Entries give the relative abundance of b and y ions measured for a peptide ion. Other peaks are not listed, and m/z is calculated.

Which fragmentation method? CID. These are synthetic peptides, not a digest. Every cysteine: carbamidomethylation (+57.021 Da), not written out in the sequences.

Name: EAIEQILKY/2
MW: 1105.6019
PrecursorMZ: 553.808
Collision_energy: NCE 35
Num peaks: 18
182.081 42 y1
201.087 3 b2
310.176 72 y2
314.171 3 b3
397.226 2 y6++
423.260 24 y3
443.214 2 b4
463.271 29 b8++
489.287 1 y8++
536.344 17 y4
571.272 3 b5
664.403 14 y5
684.356 15 b6
793.445 21 y6
797.440 100 b7
906.529 10 y7
925.535 71 b8
977.567 1 y8

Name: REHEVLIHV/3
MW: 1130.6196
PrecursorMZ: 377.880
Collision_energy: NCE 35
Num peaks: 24
118.086 7 y1
128.076 1 y2++
143.579 1 b2++
212.109 31 b3++
241.160 21 y4++
255.145 38 y2
276.630 100 b4++
286.151 17 b2
290.694 6 y5++
326.164 77 b5++
355.216 7 y6++
368.229 51 y3
382.706 38 b6++
423.210 93 b3
439.248 34 b7++
481.313 76 y4
507.778 78 b8++
552.253 26 b4
580.382 41 y5
651.321 10 b5
709.424 10 y6
764.405 16 b6
846.483 1 y7
877.489 16 b7

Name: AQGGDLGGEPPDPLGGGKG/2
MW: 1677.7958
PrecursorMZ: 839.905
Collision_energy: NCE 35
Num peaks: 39
257.124 1 b3
261.156 1 y3
314.146 1 b4
318.177 1 y4
375.199 4 y5
399.211 1 y9++
429.173 2 b5
447.738 1 y10++
488.283 1 y6
512.259 1 y11++
542.257 3 b6
569.280 1 y13++
585.336 24 y7
599.278 3 b7
656.300 2 b8
683.336 1 y15++
700.362 2 y8
711.847 1 y16++
740.357 6 y17++
785.342 49 b9
797.415 3 y9
802.389 1 b18++
804.387 2 y18++
882.395 1 b10
894.468 100 y10
979.448 1 b11
1023.511 3 y11
1080.532 8 y12
1094.475 15 b12
1137.553 15 y13
1191.528 1 b13
1250.638 5 y14
1304.612 4 b14
1361.633 2 b15
1365.664 1 y15
1418.655 1 b16
1422.686 1 y16
1475.676 1 b17
1479.707 3 y17

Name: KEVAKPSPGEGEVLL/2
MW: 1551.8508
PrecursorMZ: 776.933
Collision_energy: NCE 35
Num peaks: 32
245.186 2 y2
258.145 7 b2
344.254 1 y3
357.213 8 b3
419.245 1 b8++
428.250 19 b4
473.297 1 y4
512.277 2 b10++
530.318 1 y5
540.788 2 b11++
556.345 55 b5
605.309 23 b12++
648.364 1 y13++
653.398 4 b6
654.843 97 b13++
659.361 1 y6
711.385 100 b14++
740.430 14 b7
813.435 29 y8
837.483 1 b8
894.504 3 b9
900.467 3 y9
997.520 66 y10
1023.547 19 b10
1080.568 2 b11
1125.615 15 y11
1196.652 10 y12
1209.611 11 b12
1295.721 12 y13
1308.679 8 b13
1421.763 1 b14
1424.763 12 y14